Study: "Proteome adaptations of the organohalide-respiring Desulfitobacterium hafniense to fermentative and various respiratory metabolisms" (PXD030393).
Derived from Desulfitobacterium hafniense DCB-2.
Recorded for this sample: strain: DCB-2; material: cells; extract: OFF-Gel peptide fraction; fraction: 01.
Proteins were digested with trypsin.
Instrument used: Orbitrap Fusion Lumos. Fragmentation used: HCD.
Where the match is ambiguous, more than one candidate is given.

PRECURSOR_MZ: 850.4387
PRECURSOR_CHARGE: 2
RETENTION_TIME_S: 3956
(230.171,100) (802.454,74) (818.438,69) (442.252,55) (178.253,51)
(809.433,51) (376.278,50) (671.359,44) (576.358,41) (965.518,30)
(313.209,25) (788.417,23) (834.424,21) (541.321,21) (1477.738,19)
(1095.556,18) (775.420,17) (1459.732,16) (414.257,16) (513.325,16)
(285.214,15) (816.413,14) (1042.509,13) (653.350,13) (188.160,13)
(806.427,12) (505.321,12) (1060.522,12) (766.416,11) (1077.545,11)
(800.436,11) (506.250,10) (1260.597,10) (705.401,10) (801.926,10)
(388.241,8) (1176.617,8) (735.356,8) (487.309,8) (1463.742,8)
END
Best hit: none found
Precursor neutral mass: 1698.863 Da